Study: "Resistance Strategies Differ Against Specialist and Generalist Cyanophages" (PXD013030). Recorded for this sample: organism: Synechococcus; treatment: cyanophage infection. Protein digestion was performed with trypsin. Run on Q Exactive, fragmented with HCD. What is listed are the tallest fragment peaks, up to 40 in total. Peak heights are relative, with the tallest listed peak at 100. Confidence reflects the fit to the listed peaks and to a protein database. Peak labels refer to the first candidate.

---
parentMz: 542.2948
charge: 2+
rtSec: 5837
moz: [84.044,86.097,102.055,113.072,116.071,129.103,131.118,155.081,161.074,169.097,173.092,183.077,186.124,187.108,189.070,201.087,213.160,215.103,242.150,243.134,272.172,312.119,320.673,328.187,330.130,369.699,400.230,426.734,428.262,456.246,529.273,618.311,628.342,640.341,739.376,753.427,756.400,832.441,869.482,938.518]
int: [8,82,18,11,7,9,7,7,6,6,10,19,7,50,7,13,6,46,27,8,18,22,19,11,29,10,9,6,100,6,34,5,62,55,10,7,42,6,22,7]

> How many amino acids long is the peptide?
Number of residues: 9.

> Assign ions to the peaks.
| m/z | ion |
|---|---|
| 86.097 | imm L/I |
| 628.342 | y5 |
| 187.108 | a2 |
| 215.103 | b2 |
| 756.400 | y6 |
| 529.273 | y4 |
| 242.150 | int LQ |
| 869.482 | y7 |
| 102.055 | imm E |
| 272.172 | y2 |
| 328.187 | b3 |
| 739.376 | y6-NH3 |
| 369.699 | y6-H2O 2+ |
| 400.230 | y3 |
| 84.044 | imm E-H2O |
| 456.246 | b4 |
| 426.734 | y7-NH3 2+ |
| 213.160 | int VL |

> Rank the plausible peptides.
DVLQVEQPR [almost certain]

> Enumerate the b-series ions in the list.
b2, b3 and b4.

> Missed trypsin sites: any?
Zero.

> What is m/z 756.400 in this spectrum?
m/z 756.400, ion y6, the last 6 residues (QVEQPR), charge 1+.

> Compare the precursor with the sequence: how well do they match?
theoretical_mz=542.2933; error=+2.8 ppm.